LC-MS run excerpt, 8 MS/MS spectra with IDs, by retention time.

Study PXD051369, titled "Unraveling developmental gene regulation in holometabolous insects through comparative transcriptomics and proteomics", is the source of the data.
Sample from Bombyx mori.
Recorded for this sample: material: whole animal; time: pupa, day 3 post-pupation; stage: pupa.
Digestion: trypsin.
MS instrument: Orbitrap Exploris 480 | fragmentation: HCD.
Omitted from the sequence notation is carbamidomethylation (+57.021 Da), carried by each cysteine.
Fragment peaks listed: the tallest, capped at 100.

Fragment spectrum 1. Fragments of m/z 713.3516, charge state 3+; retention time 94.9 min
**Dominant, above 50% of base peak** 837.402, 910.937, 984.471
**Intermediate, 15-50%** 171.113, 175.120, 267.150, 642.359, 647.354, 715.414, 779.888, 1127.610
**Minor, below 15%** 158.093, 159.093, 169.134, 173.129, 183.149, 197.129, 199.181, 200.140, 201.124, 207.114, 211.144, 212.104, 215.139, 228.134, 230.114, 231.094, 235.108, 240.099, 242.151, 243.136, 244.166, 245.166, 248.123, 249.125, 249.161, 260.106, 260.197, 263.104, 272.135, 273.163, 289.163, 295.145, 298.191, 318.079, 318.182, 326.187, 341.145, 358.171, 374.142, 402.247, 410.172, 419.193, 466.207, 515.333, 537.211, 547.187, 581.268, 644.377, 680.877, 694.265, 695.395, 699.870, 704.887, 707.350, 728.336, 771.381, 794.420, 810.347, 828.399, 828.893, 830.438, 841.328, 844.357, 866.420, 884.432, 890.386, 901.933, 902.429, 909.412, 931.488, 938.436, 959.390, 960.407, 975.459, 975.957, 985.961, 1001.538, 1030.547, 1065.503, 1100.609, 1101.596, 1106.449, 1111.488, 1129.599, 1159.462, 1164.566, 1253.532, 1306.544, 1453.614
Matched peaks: 175.120 y1; 289.163 y2; 402.247 y3; 515.333 y4; 644.377 y5; 715.414 y6; 830.438 y7; 931.488 y8; 1030.547 y9; 1127.610 y10; 642.359 y11²⁺; 699.870 y12²⁺; 779.888 y13²⁺; 837.402 y14²⁺; 910.937 y15²⁺; 984.471 y16²⁺; 171.113 b2; 318.182 b3; 158.093 y1-NH3; 272.135 y2-NH3; 771.381 y13-NH3²⁺; 828.399 y14-H2O²⁺; 828.893 y14-NH3²⁺; 901.933 y15-H2O²⁺; 902.429 y15-NH3²⁺; 975.459 y16-H2O²⁺; 975.957 y16-NH3²⁺; 707.350 precursor-H2O³⁺; 169.134 int. PV-CO; 173.129 int. VT-CO; 197.129 int. PV; 200.140 int. LN-CO; 201.124 int. VT; 215.139 int. EL-CO; 228.134 int. LN; 235.108 int. FD-CO; 243.136 int. EL; 263.104 int. FD; 267.150 int. FF-CO; 295.145 int. FF; 410.172 int. FFD
Likeliest peptide: GIFFDCDRPVTDAELLNR
Match confidence: confident
Monoisotopic mass: 2137.0262 Da | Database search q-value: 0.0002

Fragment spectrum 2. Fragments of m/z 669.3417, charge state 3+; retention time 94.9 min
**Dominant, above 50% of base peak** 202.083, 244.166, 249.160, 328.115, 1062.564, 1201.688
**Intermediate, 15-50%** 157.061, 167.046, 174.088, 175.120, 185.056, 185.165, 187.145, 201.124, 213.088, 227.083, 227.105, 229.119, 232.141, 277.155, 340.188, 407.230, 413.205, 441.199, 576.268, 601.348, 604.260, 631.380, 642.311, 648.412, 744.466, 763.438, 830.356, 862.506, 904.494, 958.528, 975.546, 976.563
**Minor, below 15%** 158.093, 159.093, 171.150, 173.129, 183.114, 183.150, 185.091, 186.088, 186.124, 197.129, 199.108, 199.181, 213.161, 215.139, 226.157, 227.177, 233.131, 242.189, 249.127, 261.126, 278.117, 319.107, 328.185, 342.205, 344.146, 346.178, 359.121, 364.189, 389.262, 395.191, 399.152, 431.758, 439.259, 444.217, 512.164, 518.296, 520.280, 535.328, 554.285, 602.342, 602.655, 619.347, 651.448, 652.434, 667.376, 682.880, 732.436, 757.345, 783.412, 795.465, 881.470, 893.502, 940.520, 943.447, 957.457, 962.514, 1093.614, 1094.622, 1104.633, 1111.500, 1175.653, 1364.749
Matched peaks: 244.166 y2; 407.230 y3; 535.328 y4; 648.412 y5; 763.438 y6; 862.506 y7; 431.758 y7²⁺; 1104.633 y9; 1201.688 y10; 601.348 y10²⁺; 1364.749 y11; 682.880 y11²⁺; 202.083 b2; 226.157 y2-H2O; 518.296 y4-NH3; 631.380 y5-NH3; 185.056 b2-NH3; 512.164 b5-NH3; 174.088 a2; 328.115 int. PDD; 328.185 int. LVD; 340.188 int. PEL; 342.205 int. ELV; 344.146 int. DDL; 439.259 int. PELV; 441.199 int. PDDL; 520.280 int. DLKY; 554.285 int. PELVD; 604.260 int. PDDLY
Likeliest peptide: SNPDDLYPELVDLKYPK
Match confidence: confident
Monoisotopic mass: 2005.0044 Da | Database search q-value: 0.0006
Probably co-isolated: YLSACILETLR (2+, m/z 669.86): 175.120 y1; 277.155 b2; 364.189 b3; 744.466 y6; 904.494 y7; 1062.564 y9; 1175.653 y10

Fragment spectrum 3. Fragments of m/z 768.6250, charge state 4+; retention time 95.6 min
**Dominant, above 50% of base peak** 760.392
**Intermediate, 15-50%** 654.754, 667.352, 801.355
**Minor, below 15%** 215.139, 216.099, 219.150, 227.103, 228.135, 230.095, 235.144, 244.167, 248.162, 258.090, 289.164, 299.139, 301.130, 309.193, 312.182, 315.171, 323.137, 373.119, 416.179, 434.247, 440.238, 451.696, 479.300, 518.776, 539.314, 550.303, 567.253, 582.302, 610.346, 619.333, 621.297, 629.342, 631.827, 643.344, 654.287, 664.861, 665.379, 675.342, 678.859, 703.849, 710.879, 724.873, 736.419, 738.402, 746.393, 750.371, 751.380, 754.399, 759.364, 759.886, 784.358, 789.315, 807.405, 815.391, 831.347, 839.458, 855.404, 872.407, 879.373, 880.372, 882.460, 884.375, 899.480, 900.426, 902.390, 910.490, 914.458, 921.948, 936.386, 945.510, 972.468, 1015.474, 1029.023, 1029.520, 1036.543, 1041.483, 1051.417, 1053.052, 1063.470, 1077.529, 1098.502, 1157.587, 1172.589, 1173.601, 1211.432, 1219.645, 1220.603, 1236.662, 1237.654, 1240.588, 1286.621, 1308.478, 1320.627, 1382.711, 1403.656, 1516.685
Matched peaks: 312.182 y2; 440.238 y3; 539.314 y4; 610.346 y5; 754.399 y7; 882.460 y8; 1029.520 y9; 1157.587 y10; 1286.621 y11; 1516.685 y13; 815.391 y14²⁺; 872.407 y15²⁺; 921.948 y16²⁺; 972.468 y17²⁺; 1029.023 y18²⁺; 1220.603 y23²⁺; 831.347 b9; 902.390 b10; 1015.474 b11; 299.139 b3-H2O; 884.375 b10-H2O
Likeliest peptide: TSQDEAGAAAILTVNLDDEQFQGSAVQHR
Match confidence: confident
Monoisotopic mass: 3070.4592 Da | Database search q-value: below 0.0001
Probably co-isolated: SLADGNKEVYYYVFSYDGGR (3+, m/z 768.36): 289.164 y3; 567.253 y5; 654.287 y6; 801.355 y7; 900.426 y8; 914.458 b9; 1077.529 b10; 1240.588 b11; 1403.656 b12

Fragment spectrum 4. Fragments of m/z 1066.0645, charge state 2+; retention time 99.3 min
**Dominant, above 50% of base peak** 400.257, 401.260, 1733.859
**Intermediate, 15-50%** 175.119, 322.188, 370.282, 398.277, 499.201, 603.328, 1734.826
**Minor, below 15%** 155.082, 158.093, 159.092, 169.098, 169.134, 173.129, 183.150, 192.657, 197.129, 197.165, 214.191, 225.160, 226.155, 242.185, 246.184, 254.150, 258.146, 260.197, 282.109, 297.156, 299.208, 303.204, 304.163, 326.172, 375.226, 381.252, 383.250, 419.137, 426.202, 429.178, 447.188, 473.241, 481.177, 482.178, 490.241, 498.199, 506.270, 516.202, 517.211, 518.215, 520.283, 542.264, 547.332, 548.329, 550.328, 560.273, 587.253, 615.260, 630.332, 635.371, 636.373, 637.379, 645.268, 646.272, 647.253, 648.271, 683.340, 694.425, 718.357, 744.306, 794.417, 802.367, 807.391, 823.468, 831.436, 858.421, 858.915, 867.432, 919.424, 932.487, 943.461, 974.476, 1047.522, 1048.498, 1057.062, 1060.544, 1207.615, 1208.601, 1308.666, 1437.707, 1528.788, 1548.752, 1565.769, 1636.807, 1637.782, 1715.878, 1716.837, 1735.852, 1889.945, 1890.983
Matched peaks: 175.119 y1; 304.163 y2; 490.241 y3; 603.328 y4; 718.357 y5; 831.436 y6; 932.487 y7; 1060.544 y8; 1207.615 y9; 1308.666 y10; 1437.707 y11; 1565.769 y12; 1636.807 y13; 1733.859 y14; 867.432 y14²⁺; 1889.945 y16; 242.185 b2; 299.208 b3; 398.277 b4; 694.425 b7; 823.468 b8; 1528.788 b14; 158.093 y1-NH3; 1548.752 y12-NH3; 1716.837 y14-NH3; 858.421 y14-H2O²⁺; 858.915 y14-NH3²⁺; 225.160 b2-NH3; 381.252 b4-NH3; 214.191 a2; 370.282 a4; 1057.062 precursor-H2O²⁺; 254.150 int. GVP; 297.156 int. PAQ; 426.202 int. PAQE; 159.092 immonium W
Likeliest peptide: KLGVPAQETFQTIDLWER
Match confidence: confident
Monoisotopic mass: 2130.1110 Da | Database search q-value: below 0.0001

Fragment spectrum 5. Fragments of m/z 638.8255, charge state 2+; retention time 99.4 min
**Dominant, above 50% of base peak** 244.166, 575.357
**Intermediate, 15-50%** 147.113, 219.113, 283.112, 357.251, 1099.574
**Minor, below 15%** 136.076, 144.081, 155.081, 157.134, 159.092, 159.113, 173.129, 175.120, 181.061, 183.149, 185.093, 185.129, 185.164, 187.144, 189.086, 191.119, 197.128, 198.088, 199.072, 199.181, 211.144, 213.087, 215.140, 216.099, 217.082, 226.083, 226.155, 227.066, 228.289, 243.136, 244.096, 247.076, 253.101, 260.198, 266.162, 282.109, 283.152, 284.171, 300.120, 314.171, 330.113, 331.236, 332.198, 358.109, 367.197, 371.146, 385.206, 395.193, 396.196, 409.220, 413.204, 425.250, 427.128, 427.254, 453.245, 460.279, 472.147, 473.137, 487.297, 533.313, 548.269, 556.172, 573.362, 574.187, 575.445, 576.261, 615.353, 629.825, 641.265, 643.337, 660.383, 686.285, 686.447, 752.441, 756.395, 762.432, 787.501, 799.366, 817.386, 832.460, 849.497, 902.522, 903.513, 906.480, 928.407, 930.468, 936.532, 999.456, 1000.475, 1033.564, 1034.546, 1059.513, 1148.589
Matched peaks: 147.113 y1; 260.198 y2; 331.236 y3; 460.279 y4; 573.362 y5; 686.447 y6; 787.501 y7; 902.522 y8; 1033.564 y9; 1148.589 y10; 244.096 b2; 817.386 b7; 226.083 b2-H2O; 227.066 b2-NH3; 358.109 b3-NH3; 472.147 b4-H2O; 473.137 b4-NH3; 574.187 b5-NH3; 686.285 b6-H2O; 799.366 b7-H2O; 928.407 b8-H2O; 999.456 b9-H2O; 216.099 a2; 629.825 precursor-H2O²⁺; 314.171 int. LEA; 427.254 int. LLEA
Likeliest peptide: QDMDTLLEAIK
Match confidence: confident
Monoisotopic mass: 1275.6381 Da | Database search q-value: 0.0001
Probably co-isolated: LAFAPDSLYSPLNQLHK (3+, m/z 638.68): 185.129 b2; 284.171 y2; 332.198 b3; 752.441 y6; 849.497 y7; 936.532 y8

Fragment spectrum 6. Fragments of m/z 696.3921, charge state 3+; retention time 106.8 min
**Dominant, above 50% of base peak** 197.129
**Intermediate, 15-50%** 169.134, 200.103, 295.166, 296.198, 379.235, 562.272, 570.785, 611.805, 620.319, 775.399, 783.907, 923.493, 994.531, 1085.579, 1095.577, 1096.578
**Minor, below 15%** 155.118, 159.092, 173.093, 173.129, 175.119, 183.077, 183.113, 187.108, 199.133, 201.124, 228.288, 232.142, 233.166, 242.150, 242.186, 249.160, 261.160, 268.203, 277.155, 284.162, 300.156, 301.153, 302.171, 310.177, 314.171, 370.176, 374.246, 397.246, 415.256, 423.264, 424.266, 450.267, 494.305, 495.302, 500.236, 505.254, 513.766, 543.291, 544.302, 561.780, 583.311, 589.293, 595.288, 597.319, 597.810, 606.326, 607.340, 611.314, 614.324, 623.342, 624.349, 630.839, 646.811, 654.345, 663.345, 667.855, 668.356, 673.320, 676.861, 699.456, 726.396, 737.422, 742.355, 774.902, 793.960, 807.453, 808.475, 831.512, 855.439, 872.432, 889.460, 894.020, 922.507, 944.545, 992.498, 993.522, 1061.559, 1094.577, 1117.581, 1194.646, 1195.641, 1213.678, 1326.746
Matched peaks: 175.119 y1; 699.456 y6; 1085.579 y9; 543.291 y9²⁺; 1213.678 y10; 607.340 y10²⁺; 1326.746 y11; 737.422 y12²⁺; 793.960 y13²⁺; 894.020 y15²⁺; 944.545 y16²⁺; 200.103 b2; 301.153 b3; 183.077 b2-NH3; 370.176 b4-H2O; 597.319 b6-NH3
Likeliest peptide: AQTSILFIKPCEGLLQLR
Match confidence: confident
Monoisotopic mass: 2086.1609 Da | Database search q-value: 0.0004

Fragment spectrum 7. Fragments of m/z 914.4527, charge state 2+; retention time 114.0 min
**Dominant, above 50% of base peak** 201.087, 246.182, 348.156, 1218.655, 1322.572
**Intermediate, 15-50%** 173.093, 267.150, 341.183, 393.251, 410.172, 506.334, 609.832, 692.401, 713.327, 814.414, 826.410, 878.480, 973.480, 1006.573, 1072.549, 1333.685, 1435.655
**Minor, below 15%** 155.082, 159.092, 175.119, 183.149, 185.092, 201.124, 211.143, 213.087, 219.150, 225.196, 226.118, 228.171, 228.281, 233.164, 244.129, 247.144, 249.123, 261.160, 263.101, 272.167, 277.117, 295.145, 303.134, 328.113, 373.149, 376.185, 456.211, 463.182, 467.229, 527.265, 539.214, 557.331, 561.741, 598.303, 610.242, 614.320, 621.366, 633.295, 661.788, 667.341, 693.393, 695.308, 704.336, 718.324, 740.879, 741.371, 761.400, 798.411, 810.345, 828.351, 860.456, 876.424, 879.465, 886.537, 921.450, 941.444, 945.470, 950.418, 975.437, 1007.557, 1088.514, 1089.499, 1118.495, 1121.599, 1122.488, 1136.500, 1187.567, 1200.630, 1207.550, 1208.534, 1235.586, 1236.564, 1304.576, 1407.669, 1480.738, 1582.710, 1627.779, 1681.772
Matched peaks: 246.182 y2; 393.251 y3; 506.334 y4; 621.366 y5; 692.401 y6; 878.480 y7; 1006.573 y8; 1121.599 y9; 1218.655 y10; 609.832 y10²⁺; 1333.685 y11; 667.341 y11²⁺; 1480.738 y12; 740.879 y12²⁺; 814.414 y13²⁺; 201.087 b2; 348.156 b3; 950.418 b8; 1136.500 b9; 1207.550 b10; 1322.572 b11; 661.788 b11²⁺; 1435.655 b12; 718.324 b12²⁺; 1582.710 b13; 1681.772 b14; 228.171 y2-H2O; 860.456 y7-H2O; 1200.630 y10-H2O; 1118.495 b9-H2O; 1304.576 b11-H2O; 173.093 a2; 1407.669 a12; 185.092 int. DP-CO; 213.087 int. DP; 219.150 int. FV-CO; 233.164 int. LF-CO; 244.129 int. DK; 247.144 int. FV; 249.123 int. EF-CO; 261.160 int. LF; 263.101 int. FD; 267.150 int. FF-CO; 277.117 int. EF; 295.145 int. FF; 328.113 int. DPD; 341.183 int. PDK; 373.149 int. WAD; 376.185 int. DLF; 410.172 int. FFD; 456.211 int. DPDK; 527.265 int. PDKW; 539.214 int. EFFD; 598.303 int. PDKWA; 713.327 int. PDKWAD; 159.092 immonium W
Likeliest peptide: AEFFDPDKWADLFVK
Match confidence: confident
Monoisotopic mass: 1826.8879 Da | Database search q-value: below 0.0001

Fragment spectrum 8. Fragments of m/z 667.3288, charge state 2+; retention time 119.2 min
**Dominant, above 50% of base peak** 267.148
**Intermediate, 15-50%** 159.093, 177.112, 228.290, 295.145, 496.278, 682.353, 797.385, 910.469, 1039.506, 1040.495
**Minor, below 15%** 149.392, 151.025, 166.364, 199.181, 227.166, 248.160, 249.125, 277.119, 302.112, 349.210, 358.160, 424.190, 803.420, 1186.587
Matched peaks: 248.160 y2; 349.210 y3; 496.278 y4; 682.353 y5; 797.385 y6; 910.469 y7; 1039.506 y8; 1186.587 y9; 295.145 b2; 424.190 b3; 267.148 a2; 249.125 int. FT; 277.119 int. FE; 302.112 int. DW; 358.160 int. ELD; 159.093 immonium W
Likeliest peptide: FFELDWFTTK
Match confidence: confident
Monoisotopic mass: 1332.6390 Da | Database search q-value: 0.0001